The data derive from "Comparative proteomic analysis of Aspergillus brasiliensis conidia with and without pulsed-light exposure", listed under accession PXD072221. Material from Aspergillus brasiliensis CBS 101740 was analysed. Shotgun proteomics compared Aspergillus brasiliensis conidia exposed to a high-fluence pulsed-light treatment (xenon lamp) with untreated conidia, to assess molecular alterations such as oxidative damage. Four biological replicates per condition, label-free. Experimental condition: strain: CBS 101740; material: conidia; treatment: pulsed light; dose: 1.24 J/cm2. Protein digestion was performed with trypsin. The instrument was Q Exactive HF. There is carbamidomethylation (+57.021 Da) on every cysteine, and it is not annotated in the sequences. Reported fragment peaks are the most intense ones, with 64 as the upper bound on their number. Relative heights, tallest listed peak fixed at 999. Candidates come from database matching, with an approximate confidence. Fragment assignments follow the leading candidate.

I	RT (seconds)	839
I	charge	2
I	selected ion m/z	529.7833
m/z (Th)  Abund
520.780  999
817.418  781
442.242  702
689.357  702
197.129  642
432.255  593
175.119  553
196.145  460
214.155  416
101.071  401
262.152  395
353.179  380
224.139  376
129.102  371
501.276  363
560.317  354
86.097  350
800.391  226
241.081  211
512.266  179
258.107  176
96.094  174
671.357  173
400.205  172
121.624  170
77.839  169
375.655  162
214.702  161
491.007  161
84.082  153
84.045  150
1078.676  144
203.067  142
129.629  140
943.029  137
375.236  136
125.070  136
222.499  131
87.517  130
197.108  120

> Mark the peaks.
175.119 (y1 +R), 262.152 (y2 +S), 375.236 (y3 +I), 432.255 (y4 +G), 560.317 (y5 +Q), 689.357 (y6 +E), 817.418 (y7 +Q), 800.391 (y7-NH3), 400.205 (y7-H2O(2+)), 224.139 (b2-H2O), 353.179 (b3-NH3), 101.071 (a1), 214.155 (a2), 520.780 (precursor-H2O(2+)), 258.107 (int QE), 84.045 (Imm-E-H2O), 86.097 (Imm-L/I)

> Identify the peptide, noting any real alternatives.
* QLQEQGISR, probability 0.99

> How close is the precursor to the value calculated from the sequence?
Error in ppm: +0.4 (calculated m/z 529.7831).

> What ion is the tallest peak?
The peak at m/z 520.780 belongs to precursor-H2O(2+), i.e. the whole peptide after loss of water.

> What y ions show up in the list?
y1, y2, y3, y4, y5, y6 and y7.